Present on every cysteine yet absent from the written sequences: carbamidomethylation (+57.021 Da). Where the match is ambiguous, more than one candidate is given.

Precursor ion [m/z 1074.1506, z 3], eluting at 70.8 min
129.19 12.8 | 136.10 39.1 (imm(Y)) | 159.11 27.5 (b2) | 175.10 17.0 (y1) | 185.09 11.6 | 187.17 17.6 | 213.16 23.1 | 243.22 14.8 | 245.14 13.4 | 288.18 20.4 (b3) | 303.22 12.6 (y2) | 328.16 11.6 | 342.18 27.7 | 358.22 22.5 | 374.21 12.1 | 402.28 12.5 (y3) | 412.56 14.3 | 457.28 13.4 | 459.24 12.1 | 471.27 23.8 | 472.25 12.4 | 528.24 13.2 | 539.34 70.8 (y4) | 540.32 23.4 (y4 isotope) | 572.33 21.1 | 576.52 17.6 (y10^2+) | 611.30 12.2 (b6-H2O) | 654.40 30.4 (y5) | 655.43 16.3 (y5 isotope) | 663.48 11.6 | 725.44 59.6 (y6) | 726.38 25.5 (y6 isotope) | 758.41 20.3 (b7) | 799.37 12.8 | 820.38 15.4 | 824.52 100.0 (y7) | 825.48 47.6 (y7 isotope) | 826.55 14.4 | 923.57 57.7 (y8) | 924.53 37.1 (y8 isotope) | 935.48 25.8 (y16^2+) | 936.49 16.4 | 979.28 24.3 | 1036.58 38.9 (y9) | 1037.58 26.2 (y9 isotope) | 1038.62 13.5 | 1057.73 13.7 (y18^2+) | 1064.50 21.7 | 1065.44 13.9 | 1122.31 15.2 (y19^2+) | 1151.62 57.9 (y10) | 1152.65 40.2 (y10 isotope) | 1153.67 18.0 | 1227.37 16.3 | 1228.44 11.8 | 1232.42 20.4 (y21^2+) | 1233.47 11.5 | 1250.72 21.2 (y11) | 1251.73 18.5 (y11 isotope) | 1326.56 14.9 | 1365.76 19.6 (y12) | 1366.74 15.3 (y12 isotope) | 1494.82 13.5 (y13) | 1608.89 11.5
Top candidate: TGEPDEEGYEDEYVLEDVDLVVADHVQR
Certainty: 0.99
Theoretical neutral mass: 3219.4368 Da
Matched intensity: 66%
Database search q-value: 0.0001
Species: Exaiptasia diaphana
Neutral mass: 3219.430 Da
Order not shown by the fragments: T1-G2, P4-E7, G8-Y9, D11-E12, Y13-L15

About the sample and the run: Species of origin: Exaiptasia diaphana. Sample details: material: host tissue fraction (symbionts removed). Proteins were cut into peptides with trypsin. Instrument and fragmentation method: Orbitrap Fusion Lumos, HCD. Fragments were measured at unit resolution, so match them within 0.5 m/z.